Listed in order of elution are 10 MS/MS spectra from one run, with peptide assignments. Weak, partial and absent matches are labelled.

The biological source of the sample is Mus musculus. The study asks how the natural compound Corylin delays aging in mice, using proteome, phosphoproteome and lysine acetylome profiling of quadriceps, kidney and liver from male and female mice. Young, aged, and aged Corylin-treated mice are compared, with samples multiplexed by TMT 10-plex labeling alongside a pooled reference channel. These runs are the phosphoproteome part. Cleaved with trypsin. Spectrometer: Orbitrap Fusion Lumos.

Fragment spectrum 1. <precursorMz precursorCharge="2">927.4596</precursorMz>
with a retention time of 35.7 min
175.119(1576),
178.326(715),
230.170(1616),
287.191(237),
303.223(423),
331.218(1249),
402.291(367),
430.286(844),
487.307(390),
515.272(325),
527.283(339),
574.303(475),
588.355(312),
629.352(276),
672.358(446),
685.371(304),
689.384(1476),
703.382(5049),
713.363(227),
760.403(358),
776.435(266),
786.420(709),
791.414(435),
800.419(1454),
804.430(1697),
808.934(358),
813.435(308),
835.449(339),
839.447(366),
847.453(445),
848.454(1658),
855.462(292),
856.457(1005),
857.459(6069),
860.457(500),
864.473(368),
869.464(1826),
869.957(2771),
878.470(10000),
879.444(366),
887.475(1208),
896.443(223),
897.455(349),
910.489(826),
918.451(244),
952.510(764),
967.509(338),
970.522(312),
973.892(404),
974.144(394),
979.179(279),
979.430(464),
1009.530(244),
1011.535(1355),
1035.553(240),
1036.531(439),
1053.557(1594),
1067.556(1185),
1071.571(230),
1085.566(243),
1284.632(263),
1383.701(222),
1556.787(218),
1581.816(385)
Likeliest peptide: [TMT6plex]-TVGTN[Deamidated]T[Phospho]PPSPGFGRR (fairly high, 85%)
Calculated monoisotopic mass: 1852.9036 Da
Cleavages seen: 8 of 14
Protein match: Tensin-1 (Tns1, E9Q0S6)
Peak identities:
y1	175.119
cleaved tag	230.170
a1	303.223
b1	331.218
a2	402.291
b2	430.286
b3	487.307
int PGFGR	515.272
y10-H3PO4++	527.283
b4	588.355
y6-NH3	672.358
b5-H2O	685.371
y6	689.384
b5	703.382
y14-H3PO4++	713.363
b6-H3PO4	786.420
b14-H3PO4++	791.414
y8-H2O	855.462
precursor-H3PO4++	878.470
precursor-H2O++	918.451
y9-H2O	952.510
y9	970.522
y10-H3PO4	1053.557
b9-H3PO4	1067.556
b14-H3PO4	1581.816

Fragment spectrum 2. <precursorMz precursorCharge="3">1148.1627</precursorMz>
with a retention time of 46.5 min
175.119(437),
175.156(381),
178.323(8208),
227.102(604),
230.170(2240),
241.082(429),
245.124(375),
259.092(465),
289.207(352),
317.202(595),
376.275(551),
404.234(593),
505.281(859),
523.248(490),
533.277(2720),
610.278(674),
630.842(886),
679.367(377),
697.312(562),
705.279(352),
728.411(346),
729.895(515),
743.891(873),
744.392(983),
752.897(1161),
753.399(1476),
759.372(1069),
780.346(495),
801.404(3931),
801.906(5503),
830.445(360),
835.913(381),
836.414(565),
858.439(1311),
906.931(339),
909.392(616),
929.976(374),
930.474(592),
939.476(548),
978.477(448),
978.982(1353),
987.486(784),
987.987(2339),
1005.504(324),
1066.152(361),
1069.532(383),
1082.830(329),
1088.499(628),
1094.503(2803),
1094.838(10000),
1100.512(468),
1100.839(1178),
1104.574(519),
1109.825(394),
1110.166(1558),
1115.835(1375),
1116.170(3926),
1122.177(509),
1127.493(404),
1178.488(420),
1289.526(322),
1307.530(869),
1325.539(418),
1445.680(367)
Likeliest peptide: [TMT6plex]-SSEPEVFVRPQ[Deamidated]DS[Phospho]IGDEASEEM[Oxidation]SSSSSSR (fairly high, 90%)
Calculated monoisotopic mass: 3441.4606 Da
Cleavages seen: 15 of 28
Protein match: Seminal vesicle secretory protein 4 (Svs4, P18419)
Peak identities:
y1	175.119
cleaved tag	230.170
y2-NH3	245.124
a1	289.207
b1	317.202
b2	404.234
a3	505.281
y5	523.248
b3	533.277
y6	610.278
b9++	630.842
b10++	679.367
y7	697.312
int PEVFVR	728.411
b11++	743.891
b11++ M+1	744.392
b5	759.372
y8-CH4SO	780.346
b12++	801.404
b12++ M+1	801.906
a6	830.445
b13-H3PO4++	835.913
b13-H3PO4++ M+1	836.414
b6	858.439
y9-CH4SO	909.392
b16-H3PO4++	978.477
b7	1005.504
b8	1104.574
y13-CH4SO	1325.539

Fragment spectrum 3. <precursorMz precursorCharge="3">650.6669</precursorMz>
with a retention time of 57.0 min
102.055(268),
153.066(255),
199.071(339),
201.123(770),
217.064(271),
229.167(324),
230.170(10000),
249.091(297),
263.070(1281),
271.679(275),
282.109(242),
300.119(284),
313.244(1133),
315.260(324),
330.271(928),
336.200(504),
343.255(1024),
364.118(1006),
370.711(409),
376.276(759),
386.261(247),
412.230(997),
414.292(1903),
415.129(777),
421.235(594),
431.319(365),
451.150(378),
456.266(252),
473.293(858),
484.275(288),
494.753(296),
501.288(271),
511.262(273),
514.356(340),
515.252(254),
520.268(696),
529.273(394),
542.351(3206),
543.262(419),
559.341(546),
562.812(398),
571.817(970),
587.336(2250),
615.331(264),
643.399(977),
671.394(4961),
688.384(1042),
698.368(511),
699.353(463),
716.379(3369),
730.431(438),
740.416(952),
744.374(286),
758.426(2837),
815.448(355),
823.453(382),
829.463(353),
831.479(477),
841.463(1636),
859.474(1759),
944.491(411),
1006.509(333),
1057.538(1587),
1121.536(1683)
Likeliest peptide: unidentified

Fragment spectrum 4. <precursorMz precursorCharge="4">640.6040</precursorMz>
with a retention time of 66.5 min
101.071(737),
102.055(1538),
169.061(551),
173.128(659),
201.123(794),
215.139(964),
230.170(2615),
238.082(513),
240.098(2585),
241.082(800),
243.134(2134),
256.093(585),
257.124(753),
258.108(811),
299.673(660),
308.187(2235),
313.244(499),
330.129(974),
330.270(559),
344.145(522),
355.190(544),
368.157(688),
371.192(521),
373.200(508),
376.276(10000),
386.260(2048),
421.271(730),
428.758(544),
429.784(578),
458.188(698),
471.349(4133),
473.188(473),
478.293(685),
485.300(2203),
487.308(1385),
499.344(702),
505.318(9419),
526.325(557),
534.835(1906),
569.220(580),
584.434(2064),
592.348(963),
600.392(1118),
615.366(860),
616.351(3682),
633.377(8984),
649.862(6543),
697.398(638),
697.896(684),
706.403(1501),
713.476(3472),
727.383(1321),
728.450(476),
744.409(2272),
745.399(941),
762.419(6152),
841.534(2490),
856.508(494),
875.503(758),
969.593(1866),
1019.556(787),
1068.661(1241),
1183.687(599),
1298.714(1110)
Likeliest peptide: IK[TMT6plex]LEQQVDDLEGSLEQEK[TMT6plex] (high, 98%)
Calculated monoisotopic mass: 2558.3845 Da
Cleavages seen: 15 of 17
Peak identities:
imm Q	101.071
imm E	102.055
int SL-CO	173.128
int SL	201.123
int LE-CO	215.139
cleaved tag	230.170
int EQ-H2O	240.098
int LE	243.134
int QQ	257.124
int EQ	258.108
y3-H2O++	308.187
int VDD	330.129
int DDL	344.145
int LEQ	371.192
y4-NH3++	373.200
y1	376.276
b5++	421.271
int QVDD	458.188
b2	471.349
int DDLE	473.188
b6++	485.300
y2-H2O	487.308
y2	505.318
b7-NH3++	526.325
b7++	534.835
b3	584.434
b8++	592.348
int K[TMT6plex]LE	600.392
y3-H2O	615.366
y3-NH3	616.351
y3	633.377
b9++	649.862
b10-H2O++	697.398
b10-NH3++	697.896
b10++	706.403
b4	713.476
int K[TMT6plex]LEQ	728.450
y4-H2O	744.409
y4-NH3	745.399
y4	762.419
b5	841.534
y5	875.503
b6	969.593
y7	1019.556
b7	1068.661
b8	1183.687
b9	1298.714

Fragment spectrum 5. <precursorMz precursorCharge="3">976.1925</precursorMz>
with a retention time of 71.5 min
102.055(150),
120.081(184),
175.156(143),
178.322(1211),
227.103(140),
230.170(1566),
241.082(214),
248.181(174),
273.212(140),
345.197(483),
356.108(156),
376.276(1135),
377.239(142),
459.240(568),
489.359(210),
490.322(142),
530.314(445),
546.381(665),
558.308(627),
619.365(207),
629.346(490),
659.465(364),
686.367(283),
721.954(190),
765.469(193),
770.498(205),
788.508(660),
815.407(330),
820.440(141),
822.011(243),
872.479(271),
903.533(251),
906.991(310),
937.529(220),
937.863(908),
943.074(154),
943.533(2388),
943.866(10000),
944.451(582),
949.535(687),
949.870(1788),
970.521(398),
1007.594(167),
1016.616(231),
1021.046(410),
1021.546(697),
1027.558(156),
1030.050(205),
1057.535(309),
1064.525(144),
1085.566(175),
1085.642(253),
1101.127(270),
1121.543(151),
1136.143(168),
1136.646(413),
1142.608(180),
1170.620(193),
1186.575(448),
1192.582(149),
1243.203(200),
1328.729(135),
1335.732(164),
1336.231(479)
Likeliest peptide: [TMT6plex]-DNVAGEELELSK[TMT6plex]S[Phospho]LN[Deamidated]ELGIK[TMT6plex] (fairly high, 90%)
Calculated monoisotopic mass: 2925.5556 Da
Cleavages seen: 17 of 19
Protein match: Protein cordon-bleu (Cobl, Q5NBX1)
Peak identities:
imm E	102.055
cleaved tag	230.170
b1	345.197
y1	376.276
b2	459.240
y2	489.359
a3	530.314
y3	546.381
b3	558.308
b4	629.346
y4	659.465
b5	686.367
y9-H3PO4++	721.954
y10-H3PO4++	765.469
y5-H2O	770.498
y5	788.508
b6	815.407
y11-H3PO4++	822.011
b12++	872.479
y6	903.533
b13-H3PO4++	906.991
y13-H3PO4++	943.074
precursor-H3PO4+++	943.533
b7	944.451
precursor-NH3+++	970.521
y14-H3PO4++	1007.594
y7	1016.616
b15-H3PO4++	1021.046
b15-H3PO4++ M+1	1021.546
b8	1057.535
b16-H3PO4++	1085.566
y8-H3PO4	1085.642
y17-H3PO4++	1136.143
y17-H3PO4++ M+1	1136.646
b18-H3PO4++	1170.620
b9	1186.575

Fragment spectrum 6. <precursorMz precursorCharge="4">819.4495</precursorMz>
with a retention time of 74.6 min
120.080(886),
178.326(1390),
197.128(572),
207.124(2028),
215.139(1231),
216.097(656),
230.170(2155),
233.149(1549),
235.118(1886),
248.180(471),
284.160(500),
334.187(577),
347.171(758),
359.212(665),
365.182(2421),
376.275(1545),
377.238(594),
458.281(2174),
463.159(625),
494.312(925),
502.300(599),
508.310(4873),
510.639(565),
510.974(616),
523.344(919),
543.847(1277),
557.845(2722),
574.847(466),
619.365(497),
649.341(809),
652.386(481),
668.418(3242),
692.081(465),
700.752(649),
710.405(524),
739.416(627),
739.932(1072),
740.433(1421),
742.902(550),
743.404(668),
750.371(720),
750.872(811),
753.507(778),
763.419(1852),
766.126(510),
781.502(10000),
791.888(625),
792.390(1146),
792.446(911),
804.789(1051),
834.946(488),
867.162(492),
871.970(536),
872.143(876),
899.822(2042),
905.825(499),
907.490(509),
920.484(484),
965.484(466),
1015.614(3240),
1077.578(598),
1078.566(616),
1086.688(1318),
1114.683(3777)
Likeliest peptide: [TMT6plex]-EVPLLPHVPPTS[Phospho]PPK[TMT6plex]SPVSDTLSGALT (very low, 35%) or [TMT6plex]-EVPLLPHVPPTSPPK[TMT6plex]S[Phospho]PVSDTLSGALT (very low, 25%) or [TMT6plex]-EVPLLPHVPPTSPPK[TMT6plex]SPVSDTLS[Phospho]GALT (very low, 5%) or [TMT6plex]-EVPLLPHVPPT[Phospho]SPPK[TMT6plex]SPVSDTLSGALT (very low, 5%)
Positional isomers that this scan does not fully resolve.
Peak identities, assuming the first:
int VP	197.128
int PH-CO	207.124
y2-H2O	215.139
int SGA	216.097
cleaved tag	230.170
y2	233.149
int PH	235.118
int SPV	284.160
int PHV	334.187
b1	359.212
b2	458.281
int PPTS[Phospho]	463.159
b7++	508.310
b8++	557.845
b4	668.418
b12-H3PO4++	739.932
b12-H3PO4++ M+1	740.433
a5	753.507
b5	781.502
y14-H2O++	792.446
y24+++	907.490
b7	1015.614
a8	1086.688
b8	1114.683

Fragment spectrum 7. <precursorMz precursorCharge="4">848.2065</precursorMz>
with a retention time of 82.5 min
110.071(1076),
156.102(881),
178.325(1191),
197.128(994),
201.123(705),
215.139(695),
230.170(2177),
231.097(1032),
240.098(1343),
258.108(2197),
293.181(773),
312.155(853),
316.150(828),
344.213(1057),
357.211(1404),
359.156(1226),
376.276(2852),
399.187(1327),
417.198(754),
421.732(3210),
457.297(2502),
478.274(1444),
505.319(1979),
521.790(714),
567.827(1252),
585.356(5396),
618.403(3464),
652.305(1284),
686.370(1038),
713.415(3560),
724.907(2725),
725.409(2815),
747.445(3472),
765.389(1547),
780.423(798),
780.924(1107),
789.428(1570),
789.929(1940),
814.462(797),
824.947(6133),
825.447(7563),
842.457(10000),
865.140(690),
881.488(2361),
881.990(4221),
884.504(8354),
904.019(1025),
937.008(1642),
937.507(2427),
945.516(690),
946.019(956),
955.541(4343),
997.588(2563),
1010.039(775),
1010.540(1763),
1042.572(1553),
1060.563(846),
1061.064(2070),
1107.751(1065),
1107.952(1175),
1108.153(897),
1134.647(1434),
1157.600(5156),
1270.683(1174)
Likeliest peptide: [TMT6plex]-NLQQEISDLTEQIAEGGK[Lactyl]HIHELEK[TMT6plex] (medium, 75%)
Peak identities:
imm H	110.071
int LT-H2O	197.128
int IS	201.123
int LT	215.139
cleaved tag	230.170
int TE	231.097
int QE-H2O	240.098
int QE	258.108
int ISD	316.150
b1	344.213
int TEQ	359.156
y1	376.276
int SDLT	417.198
b2	457.297
y2	505.319
y7++	567.827
b3	585.356
y3	618.403
b4	713.415
y10++	724.907
y10++ M+1	725.409
y4	747.445
y11-H2O++	780.423
y11-H2O++ M+1	780.924
y11++	789.428
y11++ M+1	789.929
a5	814.462
y12++	824.947
y12++ M+1	825.447
b5	842.457
y13++	881.488
y13++ M+1	881.990
y5	884.504
y14-NH3++	937.008
y14-NH3++ M+1	937.507
y14++	945.516
y14++ M+1	946.019
b6	955.541
y6	997.588
y15++	1010.039
y15++ M+1	1010.540
b7	1042.572
y16++	1060.563
y16++ M+1	1061.064
y7	1134.647
b8	1157.600
b9	1270.683

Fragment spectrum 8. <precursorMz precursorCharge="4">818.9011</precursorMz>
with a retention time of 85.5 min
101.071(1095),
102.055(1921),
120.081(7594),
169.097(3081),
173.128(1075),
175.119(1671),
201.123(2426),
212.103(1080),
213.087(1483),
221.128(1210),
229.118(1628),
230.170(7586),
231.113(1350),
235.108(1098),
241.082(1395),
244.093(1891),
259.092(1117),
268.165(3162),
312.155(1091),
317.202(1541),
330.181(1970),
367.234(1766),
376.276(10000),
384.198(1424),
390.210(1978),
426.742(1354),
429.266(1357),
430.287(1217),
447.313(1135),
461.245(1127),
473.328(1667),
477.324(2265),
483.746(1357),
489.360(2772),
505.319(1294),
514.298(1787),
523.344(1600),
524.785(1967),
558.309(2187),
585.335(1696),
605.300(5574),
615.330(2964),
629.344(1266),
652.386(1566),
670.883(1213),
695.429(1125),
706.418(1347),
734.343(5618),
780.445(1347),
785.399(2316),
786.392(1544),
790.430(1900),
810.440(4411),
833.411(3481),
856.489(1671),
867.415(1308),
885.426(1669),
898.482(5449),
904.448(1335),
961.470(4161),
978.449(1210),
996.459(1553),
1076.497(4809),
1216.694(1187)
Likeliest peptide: [TMT6plex]-SPSQS[Phospho]SLPAVVVETFSATVN[Deamidated]GAVEGSAGTGR (fairly high, 90%)
Calculated monoisotopic mass: 3271.5812 Da
Cleavages seen: 12 of 30
Protein match: Bridging integrator 1 (Bin1, A0A3Q4EBK4)
Peak identities:
imm Q	101.071
imm E	102.055
imm F	120.081
y1	175.119
cleaved tag	230.170
int N[Deamidated]GA	244.093
int PAV	268.165
b1	317.202
int PAVV	367.234
y4	390.210
y5	461.245
y7	605.300
b4	629.344
y8	734.343
b6-H3PO4	785.399
y9	833.411
b7-H3PO4	898.482
y10	904.448
y11	961.470
b7-H2O	978.449
b7	996.459
y12	1076.497

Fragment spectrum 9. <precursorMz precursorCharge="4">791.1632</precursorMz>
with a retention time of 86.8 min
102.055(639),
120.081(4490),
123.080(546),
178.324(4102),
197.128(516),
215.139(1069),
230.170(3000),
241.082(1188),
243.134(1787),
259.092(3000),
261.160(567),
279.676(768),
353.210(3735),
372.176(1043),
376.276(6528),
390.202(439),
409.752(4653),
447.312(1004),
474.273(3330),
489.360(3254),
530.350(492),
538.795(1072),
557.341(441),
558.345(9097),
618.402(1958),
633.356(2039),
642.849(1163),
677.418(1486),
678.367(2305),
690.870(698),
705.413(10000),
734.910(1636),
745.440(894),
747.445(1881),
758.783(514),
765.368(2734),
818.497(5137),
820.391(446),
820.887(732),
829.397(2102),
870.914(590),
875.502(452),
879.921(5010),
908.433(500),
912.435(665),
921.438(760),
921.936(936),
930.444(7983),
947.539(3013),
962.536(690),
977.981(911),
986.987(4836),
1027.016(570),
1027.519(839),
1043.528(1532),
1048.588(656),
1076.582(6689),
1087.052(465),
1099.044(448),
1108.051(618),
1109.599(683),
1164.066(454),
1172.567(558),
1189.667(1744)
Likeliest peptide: [TMT6plex]-K[Lactyl]QFLEELLTTQC[Methylthio]DRFSQEEIK[TMT6plex] (medium, 75%)
Peak identities:
imm E	102.055
imm F	120.081
int LT-H2O	197.128
int LT	215.139
cleaved tag	230.170
int EE-H2O	241.082
int LE	243.134
int EE	259.092
int FL	261.160
b2++	279.676
b3++	353.210
int LEE	372.176
y1	376.276
int FLE	390.202
b4++	409.752
b5++	474.273
y2	489.360
a2	530.350
b6++	538.795
b2	558.345
y3	618.402
y8++	633.356
a3	677.418
y9++	690.870
b3	705.413
y4	747.445
y10++	765.368
b4	818.497
y11-H2O++	820.391
y11-NH3++	820.887
y11++	829.397
y12-H2O++	870.914
y5	875.502
y12++	879.921
y13-H2O++	921.438
y13-NH3++	921.936
y13++	930.444
b5	947.539
y6	962.536
y14-H2O++	977.981
y14++	986.987
b14++	1027.016
b14++ M+1	1027.519
y15++	1043.528
a6	1048.588
b6	1076.582
y16-H2O++	1099.044
y16++	1108.051
y7	1109.599
y17-NH3++	1164.066
y17++	1172.567
b7	1189.667

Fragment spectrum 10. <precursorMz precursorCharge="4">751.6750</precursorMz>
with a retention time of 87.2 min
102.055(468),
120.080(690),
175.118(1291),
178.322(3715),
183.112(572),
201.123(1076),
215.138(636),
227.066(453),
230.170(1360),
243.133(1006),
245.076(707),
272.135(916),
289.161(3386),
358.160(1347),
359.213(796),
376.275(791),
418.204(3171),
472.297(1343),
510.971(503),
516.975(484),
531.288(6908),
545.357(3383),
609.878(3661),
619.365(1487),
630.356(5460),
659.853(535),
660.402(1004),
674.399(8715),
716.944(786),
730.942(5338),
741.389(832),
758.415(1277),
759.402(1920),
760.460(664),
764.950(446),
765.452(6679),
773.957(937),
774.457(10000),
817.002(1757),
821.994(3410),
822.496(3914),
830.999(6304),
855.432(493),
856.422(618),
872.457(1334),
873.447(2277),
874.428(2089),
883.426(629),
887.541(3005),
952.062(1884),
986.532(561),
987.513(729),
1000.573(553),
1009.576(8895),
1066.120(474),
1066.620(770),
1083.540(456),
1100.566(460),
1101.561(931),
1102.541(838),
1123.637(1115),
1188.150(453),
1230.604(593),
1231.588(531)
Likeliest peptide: [TMT6plex]-ELFLK[TMT6plex]EEISLLEDLNQVIENR via the M+1 peak (medium, 70%) or [TMT6plex]-ELFLK[TMT6plex]EEISLLEDLN[Deamidated]QVIENR (very low, 15%)
Protein match: Sarcalumenin (Srl, Q7TQ48)
Peak identities, assuming the first:
imm E	102.055
imm F	120.080
y1	175.118
int IS-H2O	183.112
int IS	201.123
int EI-CO	215.138
int ED-H2O	227.066
cleaved tag	230.170
int EI	243.133
int ED	245.076
y2-NH3	272.135
y2	289.161
int LED	358.160
b1	359.213
y3	418.204
b2	472.297
y4	531.288
b5++	545.357
b6++	609.878
b3	619.365
y5	630.356
b7++	674.399
b8++	730.942
y6-NH3	741.389
y6	758.415
b9-H2O++	765.452
b9++	774.457
b10-H2O++	821.994
b10-H2O++ M+1	822.496
b10++	830.999
y7-NH3	855.432
y7	872.457
b11++	887.541
b12++	952.062
b13-H2O++	1000.573
b13++	1009.576
b14++	1066.120
b14++ M+1	1066.620
y9-NH3	1083.540
y9	1100.566
y9 M+1	1101.561